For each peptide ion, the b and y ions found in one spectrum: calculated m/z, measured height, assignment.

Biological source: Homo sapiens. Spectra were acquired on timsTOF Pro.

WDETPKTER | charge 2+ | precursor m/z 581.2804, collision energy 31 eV
302.114 | 56 (b2)
304.162 | 11 (y2)
405.209 | 52 (y3)
431.156 | 60 (b3)
532.204 | 42 (b4)
533.304 | 72 (y4)
629.257 | 38 (b5)
630.357 | 100 (y5)
731.405 | 53 (y6)
860.447 | 82 (y7)
975.474 | 57 (y8)
987.442 | 30 (b8)

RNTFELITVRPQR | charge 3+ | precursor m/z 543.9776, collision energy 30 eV
278.669 | 19 (y4++)
328.204 | 41 (y5++)
372.199 | 84 (b3)
378.727 | 37 (y6++)
381.201 | 31 (b6++)
400.230 | 82 (y3)
437.743 | 28 (b7++)
491.811 | 78 (y8++)
519.267 | 24 (b4)
556.331 | 71 (y4)
615.851 | 17 (b10++)
629.867 | 37 (y10++)
648.310 | 100 (b5)
655.400 | 27 (y5)
680.391 | 23 (y11++)
728.407 | 34 (b12++)
737.412 | 65 (y12++)
756.448 | 17 (y6)
761.394 | 88 (b6)
869.532 | 19 (y7)
874.478 | 8 (b7)
975.526 | 34 (b8)

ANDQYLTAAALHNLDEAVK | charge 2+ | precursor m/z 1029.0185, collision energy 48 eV
246.181 | 44 (y2)
301.114 | 76 (b3)
429.173 | 33 (b4)
446.261 | 43 (y4)
561.288 | 58 (y5)
592.236 | 56 (b5)
674.372 | 43 (y6)
705.320 | 29 (b6)
788.415 | 39 (y7)
806.368 | 66 (b7)
877.405 | 46 (b8)
925.474 | 100 (y8)
948.442 | 13 (b9)
1019.479 | 25 (b10)
1038.558 | 27 (y9)
1109.595 | 36 (y10)
1132.563 | 47 (b11)
1180.632 | 13 (y11)
1251.669 | 55 (y12)
1269.622 | 37 (b12)
1352.717 | 22 (y13)
1383.665 | 28 (b13)
1465.801 | 28 (y14)